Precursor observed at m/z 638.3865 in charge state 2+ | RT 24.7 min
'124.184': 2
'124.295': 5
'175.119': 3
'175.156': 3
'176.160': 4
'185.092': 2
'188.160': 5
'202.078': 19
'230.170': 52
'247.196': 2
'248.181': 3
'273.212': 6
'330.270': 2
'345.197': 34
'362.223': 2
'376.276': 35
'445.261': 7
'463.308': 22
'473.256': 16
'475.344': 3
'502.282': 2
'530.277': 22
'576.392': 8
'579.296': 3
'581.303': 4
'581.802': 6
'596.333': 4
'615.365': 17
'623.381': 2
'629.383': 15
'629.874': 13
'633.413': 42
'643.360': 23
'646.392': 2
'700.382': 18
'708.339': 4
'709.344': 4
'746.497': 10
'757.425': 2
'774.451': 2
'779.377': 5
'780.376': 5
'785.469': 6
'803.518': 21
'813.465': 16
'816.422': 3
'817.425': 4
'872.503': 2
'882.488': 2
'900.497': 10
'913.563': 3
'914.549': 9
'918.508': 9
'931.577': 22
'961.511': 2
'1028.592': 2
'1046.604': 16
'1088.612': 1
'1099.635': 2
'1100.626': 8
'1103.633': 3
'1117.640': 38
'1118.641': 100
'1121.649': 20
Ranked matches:
1) (tmt)-DQGIGLSK(tmt) [0.99]
Mods: a TMT 6/10/11-plex tag on the N-terminus and a TMT 6/10/11-plex tag on K8
Molecular formula: C50[13C]8H100N12[15N]2O17
Error: -1.2 ppm
Share of listed intensity explained: 58%
Bonds covered: 7 of 7
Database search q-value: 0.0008
Measured neutral mass: 1274.758 Da
Annotated peaks:
230.17 whole tag
345.20 b1+
376.28 y1+
445.26 a2+
463.31 y2+
473.26 b2+
502.28 a3+
530.28 b3+
576.39 y3+
615.37 a4+
629.38 p-H2O++
629.87 p-NH3++
633.41 y4+
643.36 b4+
700.38 b5+
746.50 y5+
785.47 a6+
803.52 y6+
813.47 b6+
872.50 a7+
882.49 b7-H2O+
900.50 b7+
913.56 y7-H2O+
914.55 y7-NH3+
931.58 y7+

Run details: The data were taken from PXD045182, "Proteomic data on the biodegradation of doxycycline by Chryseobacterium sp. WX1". Organism(s): Chryseobacterium sp. P567. Sample details: strain: WX1; material: cells; time: 24 h; medium: doxycycline degradation medium. Proteolysis: trypsin. The instrument was Orbitrap Exploris 480, and the fragmentation method was HCD.